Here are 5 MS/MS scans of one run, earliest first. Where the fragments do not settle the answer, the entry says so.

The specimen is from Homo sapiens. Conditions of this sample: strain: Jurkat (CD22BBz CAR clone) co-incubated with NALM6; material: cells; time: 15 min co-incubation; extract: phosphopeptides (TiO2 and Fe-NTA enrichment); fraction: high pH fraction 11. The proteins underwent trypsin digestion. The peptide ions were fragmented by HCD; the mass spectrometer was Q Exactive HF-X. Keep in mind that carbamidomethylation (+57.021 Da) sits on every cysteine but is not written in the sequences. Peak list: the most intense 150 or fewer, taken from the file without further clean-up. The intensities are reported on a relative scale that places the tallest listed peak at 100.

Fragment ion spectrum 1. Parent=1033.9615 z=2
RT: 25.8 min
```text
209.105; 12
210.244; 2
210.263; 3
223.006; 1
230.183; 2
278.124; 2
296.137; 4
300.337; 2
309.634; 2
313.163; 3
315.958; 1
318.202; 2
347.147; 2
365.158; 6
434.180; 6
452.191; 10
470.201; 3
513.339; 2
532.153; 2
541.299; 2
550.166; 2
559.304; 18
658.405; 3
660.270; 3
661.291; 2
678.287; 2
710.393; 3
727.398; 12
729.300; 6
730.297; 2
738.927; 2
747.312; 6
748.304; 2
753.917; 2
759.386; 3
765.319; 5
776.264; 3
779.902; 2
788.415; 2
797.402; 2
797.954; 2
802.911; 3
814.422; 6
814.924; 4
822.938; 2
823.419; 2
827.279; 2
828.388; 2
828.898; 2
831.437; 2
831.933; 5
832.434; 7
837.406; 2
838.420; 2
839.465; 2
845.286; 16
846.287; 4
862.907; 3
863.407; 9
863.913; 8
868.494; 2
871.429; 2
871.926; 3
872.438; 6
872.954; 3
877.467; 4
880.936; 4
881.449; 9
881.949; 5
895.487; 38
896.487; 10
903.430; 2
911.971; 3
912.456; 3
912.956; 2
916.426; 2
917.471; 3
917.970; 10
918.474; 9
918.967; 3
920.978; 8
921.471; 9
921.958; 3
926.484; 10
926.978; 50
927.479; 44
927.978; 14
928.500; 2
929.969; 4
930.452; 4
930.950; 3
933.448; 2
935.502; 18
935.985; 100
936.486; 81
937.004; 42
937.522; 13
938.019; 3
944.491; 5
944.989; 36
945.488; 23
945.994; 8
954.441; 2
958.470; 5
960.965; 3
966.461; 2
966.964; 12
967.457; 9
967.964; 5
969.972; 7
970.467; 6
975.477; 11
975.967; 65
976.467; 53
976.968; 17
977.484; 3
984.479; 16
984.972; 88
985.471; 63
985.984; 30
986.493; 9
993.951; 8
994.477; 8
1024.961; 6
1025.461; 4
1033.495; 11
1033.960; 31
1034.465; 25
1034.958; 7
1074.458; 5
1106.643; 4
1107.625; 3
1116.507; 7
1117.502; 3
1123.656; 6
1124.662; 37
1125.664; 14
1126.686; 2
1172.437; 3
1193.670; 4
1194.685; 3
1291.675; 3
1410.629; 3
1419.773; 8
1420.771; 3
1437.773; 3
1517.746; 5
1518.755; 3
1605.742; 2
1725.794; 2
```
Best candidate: HASS(+79.97)SPES(+79.97)PK(+4.03)PAPAPGSHR(+6.02) (0.85); alternatively HASSS(+79.97)PES(+79.97)PK(+4.03)PAPAPGSHR(+6.02) (0.10)
Same sequence; the site is what is uncertain.
Formula: C74[13C]6H123[2H]4N27O33P2
Backbone bonds with an ion: 10 of 18
Measured neutral mass: 2065.908 Da
Explained peaks, taking the likeliest candidate:
318.202 → y2
559.304 → y5
727.398 → y7
895.487 → y9
1124.662 → y11
1291.675 → y12
1517.746 → y14
759.386 → y14++
802.911 → y15++
209.105 → b2
296.137 → b3
550.166 → b5
776.264 → b7
1172.437 → b10
541.299 → y5-H2O
877.467 → y9-H2O
1106.643 → y11-H2O
1107.625 → y11-NH3
1193.670 → y12-H3PO4
1419.773 → y14-H3PO4
710.393 → y14-H3PO4++
753.917 → y15-H3PO4++
837.406 → y16-H3PO4++
880.936 → y17-H3PO4++
916.426 → y18-H3PO4++
278.124 → b3-H2O
365.158 → b4-H3PO4
452.191 → b5-H3PO4
532.153 → b5-H2O
678.287 → b7-H3PO4
845.286 → b8-H3PO4
1074.458 → b10-H3PO4
1410.629 → b14-H3PO4
984.972 → precursor-H3PO4++
1024.961 → precursor-H2O++
1033.960 → precursor++
846.287 → b8-H3PO4 13C
896.487 → y9 13C
985.471 → precursor-H3PO4++ 13C
1025.461 → precursor-H2O++ 13C
1034.465 → precursor++ 13C
1034.958 → precursor++ 13C2
1125.664 → y11 13C
1420.771 → y14-H3PO4 13C
1518.755 → y14 13C

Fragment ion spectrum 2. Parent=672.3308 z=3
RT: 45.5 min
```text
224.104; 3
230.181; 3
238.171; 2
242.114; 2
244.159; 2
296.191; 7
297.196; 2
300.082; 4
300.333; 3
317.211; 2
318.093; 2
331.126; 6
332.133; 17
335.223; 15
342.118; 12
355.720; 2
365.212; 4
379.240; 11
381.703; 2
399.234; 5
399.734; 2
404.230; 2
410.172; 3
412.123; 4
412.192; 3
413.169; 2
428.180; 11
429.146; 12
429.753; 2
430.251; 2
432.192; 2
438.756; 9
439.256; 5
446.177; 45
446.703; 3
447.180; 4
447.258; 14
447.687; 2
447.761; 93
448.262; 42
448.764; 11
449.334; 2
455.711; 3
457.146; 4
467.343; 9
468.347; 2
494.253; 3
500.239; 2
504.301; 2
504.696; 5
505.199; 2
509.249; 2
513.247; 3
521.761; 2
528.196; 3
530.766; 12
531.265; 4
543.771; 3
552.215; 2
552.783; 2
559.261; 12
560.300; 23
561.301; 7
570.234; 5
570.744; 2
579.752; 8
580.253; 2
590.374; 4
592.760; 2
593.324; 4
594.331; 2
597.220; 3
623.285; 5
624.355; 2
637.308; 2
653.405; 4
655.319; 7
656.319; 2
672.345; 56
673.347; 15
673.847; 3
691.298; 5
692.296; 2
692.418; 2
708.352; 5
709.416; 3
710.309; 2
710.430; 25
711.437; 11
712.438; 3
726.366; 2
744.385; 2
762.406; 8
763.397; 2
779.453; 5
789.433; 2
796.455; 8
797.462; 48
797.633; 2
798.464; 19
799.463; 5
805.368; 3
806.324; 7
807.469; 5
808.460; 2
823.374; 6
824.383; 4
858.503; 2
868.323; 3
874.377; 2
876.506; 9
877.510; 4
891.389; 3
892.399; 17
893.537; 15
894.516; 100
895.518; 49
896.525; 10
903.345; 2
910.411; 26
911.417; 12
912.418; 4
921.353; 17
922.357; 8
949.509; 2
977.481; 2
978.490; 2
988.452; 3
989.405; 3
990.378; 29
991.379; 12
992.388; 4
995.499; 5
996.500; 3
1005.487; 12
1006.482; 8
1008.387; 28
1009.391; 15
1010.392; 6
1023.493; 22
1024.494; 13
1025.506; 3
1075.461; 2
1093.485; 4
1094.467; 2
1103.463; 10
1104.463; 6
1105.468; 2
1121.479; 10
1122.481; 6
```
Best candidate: K(+4.03)YS(+79.97)EVDDSLPSGGEK(+4.03)PSK(+4.03) (0.99)
Formula: C82H120[2H]12N21O35P
Backbone bonds with an ion: 13 of 17
Measured neutral mass: 2013.971 Da
Explained peaks:
238.171 → y2
335.223 → y3
467.343 → y4
653.405 → y6
710.430 → y7
355.720 → y7++
797.462 → y8
399.234 → y8++
894.516 → y9
447.761 → y9++
504.301 → y10++
296.191 → b2
691.298 → b5
806.324 → b6
921.353 → b7
1008.387 → b8
504.696 → b8++
1121.479 → b9
710.309 → b13++
317.211 → y3-H2O
449.334 → y4-H2O
692.418 → y7-H2O
779.453 → y8-H2O
876.506 → y9-H2O
438.756 → y9-H2O++
365.212 → b3-H3PO4
494.253 → b4-H3PO4
593.324 → b5-H3PO4
708.352 → b6-H3PO4
823.374 → b7-H3PO4
903.345 → b7-H2O
412.192 → b7-H3PO4++
910.411 → b8-H3PO4
990.378 → b8-H2O
455.711 → b8-H3PO4++
1023.493 → b9-H3PO4
1103.463 → b9-H2O
224.104 → PSG-H2O internal
230.181 → K(+4.03)P internal
242.114 → PSG internal
300.082 → DDS-H2O internal
318.093 → DDS internal
331.126 → SGGE internal
428.180 → PSGGE internal
560.300 → PSGGEK(+4.03) internal
297.196 → b2 13C
399.734 → y8++ 13C
439.256 → y9-H2O++ 13C
448.262 → y9++ 13C
448.764 → y9++ 13C2
468.347 → y4 13C
505.199 → b8++ 13C
561.301 → PSGGEK(+4.03) internal 13C
594.331 → b5-H3PO4 13C
692.296 → b5 13C
711.437 → y7 13C
712.438 → y7 13C2
798.464 → y8 13C
799.463 → y8 13C2
824.383 → b7-H3PO4 13C
877.510 → y9-H2O 13C
895.518 → y9 13C
896.525 → y9 13C2
911.417 → b8-H3PO4 13C
912.418 → b8-H3PO4 13C2
922.357 → b7 13C
991.379 → b8-H2O 13C
992.388 → b8-H2O 13C2
1009.391 → b8 13C
1010.392 → b8 13C2
1024.494 → b9-H3PO4 13C
1104.463 → b9-H2O 13C
1105.468 → b9-H2O 13C2
1122.481 → b9 13C

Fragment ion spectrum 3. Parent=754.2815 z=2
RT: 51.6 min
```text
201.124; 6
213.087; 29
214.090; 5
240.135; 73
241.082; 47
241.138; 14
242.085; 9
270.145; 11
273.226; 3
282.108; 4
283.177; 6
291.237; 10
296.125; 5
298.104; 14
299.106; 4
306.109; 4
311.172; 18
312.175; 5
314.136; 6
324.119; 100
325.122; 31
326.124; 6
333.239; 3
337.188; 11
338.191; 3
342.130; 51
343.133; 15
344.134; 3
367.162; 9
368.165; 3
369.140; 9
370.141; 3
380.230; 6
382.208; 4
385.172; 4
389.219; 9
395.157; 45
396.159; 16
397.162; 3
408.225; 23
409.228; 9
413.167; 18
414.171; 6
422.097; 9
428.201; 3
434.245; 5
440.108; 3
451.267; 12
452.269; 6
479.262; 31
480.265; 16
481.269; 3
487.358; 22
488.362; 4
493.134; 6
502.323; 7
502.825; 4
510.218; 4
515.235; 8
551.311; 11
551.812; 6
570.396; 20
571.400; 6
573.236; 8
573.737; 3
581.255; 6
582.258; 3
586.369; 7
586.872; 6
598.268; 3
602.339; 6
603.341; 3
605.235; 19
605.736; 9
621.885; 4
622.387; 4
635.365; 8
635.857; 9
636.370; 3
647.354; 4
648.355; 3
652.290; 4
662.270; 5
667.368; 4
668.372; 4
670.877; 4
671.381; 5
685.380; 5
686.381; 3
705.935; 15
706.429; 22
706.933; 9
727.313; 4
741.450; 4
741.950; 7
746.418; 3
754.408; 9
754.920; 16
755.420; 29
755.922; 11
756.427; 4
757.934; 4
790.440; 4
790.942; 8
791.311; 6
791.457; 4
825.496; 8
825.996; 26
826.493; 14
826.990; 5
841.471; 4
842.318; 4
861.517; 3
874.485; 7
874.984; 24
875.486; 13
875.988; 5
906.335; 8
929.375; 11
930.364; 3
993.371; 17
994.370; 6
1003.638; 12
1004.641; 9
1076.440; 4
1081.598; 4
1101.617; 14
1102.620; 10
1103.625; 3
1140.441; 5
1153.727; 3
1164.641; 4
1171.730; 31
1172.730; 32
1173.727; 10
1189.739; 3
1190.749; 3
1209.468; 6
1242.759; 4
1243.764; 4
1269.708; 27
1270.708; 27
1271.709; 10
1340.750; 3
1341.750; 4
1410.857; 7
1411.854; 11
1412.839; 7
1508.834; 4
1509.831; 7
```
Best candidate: SLS(+79.97)FSDEM(+15.99)SSCR(+6.02) (0.90)
Formula: C49[13C]6H89N16O27PS2
Backbone bonds with an ion: 8 of 11
Measured neutral mass: 1506.548 Da
Explained peaks:
428.201 → y3
515.235 → y4
662.270 → y5
791.311 → y6
906.335 → y7
993.371 → y8
1140.441 → y9
201.124 → b2
598.268 → y5-CH4SO
727.313 → y6-CH4SO
929.375 → y8-CH4SO
1076.440 → y9-CH4SO
1209.468 → y10-H3PO4
605.235 → y10-H3PO4++
270.145 → b3-H3PO4
605.736 → y10-H3PO4++ 13C
994.370 → y8 13C

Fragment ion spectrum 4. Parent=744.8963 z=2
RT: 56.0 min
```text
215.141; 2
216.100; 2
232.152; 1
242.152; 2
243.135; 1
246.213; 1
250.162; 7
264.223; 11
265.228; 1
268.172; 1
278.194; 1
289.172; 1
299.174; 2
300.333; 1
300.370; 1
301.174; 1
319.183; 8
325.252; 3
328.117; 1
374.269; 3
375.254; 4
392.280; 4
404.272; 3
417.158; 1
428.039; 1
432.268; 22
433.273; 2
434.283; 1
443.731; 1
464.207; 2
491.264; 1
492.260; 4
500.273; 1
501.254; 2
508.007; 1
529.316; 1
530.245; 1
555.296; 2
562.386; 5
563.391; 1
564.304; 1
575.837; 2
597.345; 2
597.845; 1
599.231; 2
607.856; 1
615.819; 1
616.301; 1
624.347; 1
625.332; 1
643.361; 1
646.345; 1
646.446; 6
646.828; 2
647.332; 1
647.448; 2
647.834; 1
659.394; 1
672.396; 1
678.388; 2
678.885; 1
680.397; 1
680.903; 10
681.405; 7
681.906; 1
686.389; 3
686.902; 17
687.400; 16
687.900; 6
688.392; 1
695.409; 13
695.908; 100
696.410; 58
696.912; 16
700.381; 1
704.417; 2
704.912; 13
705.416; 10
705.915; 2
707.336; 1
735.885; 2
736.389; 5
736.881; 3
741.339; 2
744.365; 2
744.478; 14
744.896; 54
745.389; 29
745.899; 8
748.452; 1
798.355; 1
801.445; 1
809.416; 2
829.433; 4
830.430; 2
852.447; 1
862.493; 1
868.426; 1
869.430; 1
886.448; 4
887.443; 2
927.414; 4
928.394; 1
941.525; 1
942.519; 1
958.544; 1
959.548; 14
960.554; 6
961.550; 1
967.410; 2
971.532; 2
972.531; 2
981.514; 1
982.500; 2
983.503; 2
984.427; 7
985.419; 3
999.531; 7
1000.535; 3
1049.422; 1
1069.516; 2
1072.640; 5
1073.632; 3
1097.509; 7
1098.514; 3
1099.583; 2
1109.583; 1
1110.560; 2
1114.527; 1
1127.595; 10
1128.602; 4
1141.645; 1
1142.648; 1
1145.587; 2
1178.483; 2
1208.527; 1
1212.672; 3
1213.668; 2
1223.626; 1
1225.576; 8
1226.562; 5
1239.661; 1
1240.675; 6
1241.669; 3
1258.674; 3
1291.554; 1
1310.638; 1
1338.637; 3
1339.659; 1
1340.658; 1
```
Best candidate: R(+6.02)SS(+79.97)LPNGEGLQLK(+4.03) (0.75); alternatively R(+6.02)S(+79.97)SLPNGEGLQLK(+4.03) (0.20)
Same sequence; the site is what is uncertain.
Measured neutral mass: 1487.778 Da
Explained peaks, taking the likeliest candidate:
264.223 → y2
392.280 → y3
562.386 → y5
748.452 → y7
862.493 → y8
959.548 → y9
1072.640 → y10
250.162 → b2
417.158 → b3
530.245 → b4
741.339 → b6
798.355 → b7
927.414 → b8
464.207 → b8++
984.427 → b9
1097.509 → b10
1225.576 → b11
1338.637 → b12
246.213 → y2-H2O
374.269 → y3-H2O
375.254 → y3-NH3
941.525 → y9-H2O
942.519 → y9-NH3
1141.645 → y11-H3PO4
232.152 → b2-H2O
319.183 → b3-H3PO4
432.268 → b4-H3PO4
529.316 → b5-H3PO4
643.361 → b6-H3PO4
700.381 → b7-H3PO4
829.433 → b8-H3PO4
886.448 → b9-H3PO4
967.410 → b9-NH3
443.731 → b9-H3PO4++
999.531 → b10-H3PO4
500.273 → b10-H3PO4++
1127.595 → b11-H3PO4
1208.527 → b11-NH3
564.304 → b11-H3PO4++
1240.675 → b12-H3PO4
1069.516 → a10
695.908 → precursor-H3PO4++
735.885 → precursor-H2O++
736.389 → precursor-NH3++
744.896 → precursor++
242.152 → LQ internal
299.174 → GLQ internal
265.228 → y2 13C
433.273 → b4-H3PO4 13C
563.391 → y5 13C
696.410 → precursor-H3PO4++ 13C
696.912 → precursor-H3PO4++ 13C2
830.430 → b8-H3PO4 13C
887.443 → b9-H3PO4 13C
960.554 → y9 13C
961.550 → y9 13C2
1000.535 → b10-H3PO4 13C
1098.514 → b10 13C
1128.602 → b11-H3PO4 13C
1142.648 → y11-H3PO4 13C
1241.669 → b12-H3PO4 13C

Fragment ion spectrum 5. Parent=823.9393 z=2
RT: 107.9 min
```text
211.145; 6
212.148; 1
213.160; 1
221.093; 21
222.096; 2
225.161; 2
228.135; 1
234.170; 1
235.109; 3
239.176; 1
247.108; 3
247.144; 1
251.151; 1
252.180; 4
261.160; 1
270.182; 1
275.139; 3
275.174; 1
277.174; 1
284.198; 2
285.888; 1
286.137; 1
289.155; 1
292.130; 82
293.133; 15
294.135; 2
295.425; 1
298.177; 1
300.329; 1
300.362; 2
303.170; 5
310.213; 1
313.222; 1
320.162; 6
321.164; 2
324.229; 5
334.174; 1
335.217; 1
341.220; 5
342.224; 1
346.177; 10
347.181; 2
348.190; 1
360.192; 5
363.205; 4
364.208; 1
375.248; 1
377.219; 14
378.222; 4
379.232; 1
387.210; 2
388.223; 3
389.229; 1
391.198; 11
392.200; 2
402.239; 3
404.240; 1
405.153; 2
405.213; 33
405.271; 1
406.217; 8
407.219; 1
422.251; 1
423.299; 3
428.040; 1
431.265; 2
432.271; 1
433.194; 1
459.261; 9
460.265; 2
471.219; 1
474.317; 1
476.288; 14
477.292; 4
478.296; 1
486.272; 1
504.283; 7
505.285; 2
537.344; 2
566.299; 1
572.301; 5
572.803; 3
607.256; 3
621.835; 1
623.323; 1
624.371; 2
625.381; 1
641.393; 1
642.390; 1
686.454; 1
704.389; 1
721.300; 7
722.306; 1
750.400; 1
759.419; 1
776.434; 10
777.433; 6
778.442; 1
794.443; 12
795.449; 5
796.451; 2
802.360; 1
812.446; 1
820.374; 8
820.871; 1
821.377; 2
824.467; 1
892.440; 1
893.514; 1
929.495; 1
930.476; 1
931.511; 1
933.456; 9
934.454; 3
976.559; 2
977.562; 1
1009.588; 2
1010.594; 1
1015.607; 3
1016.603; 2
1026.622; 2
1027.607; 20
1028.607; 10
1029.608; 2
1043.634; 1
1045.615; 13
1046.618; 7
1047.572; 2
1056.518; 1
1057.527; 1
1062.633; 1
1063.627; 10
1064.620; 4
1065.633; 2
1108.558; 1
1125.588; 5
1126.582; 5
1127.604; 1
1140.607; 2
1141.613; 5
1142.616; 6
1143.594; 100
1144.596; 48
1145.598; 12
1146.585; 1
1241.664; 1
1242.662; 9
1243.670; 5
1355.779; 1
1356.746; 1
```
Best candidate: none found
Measured neutral mass: 1645.864 Da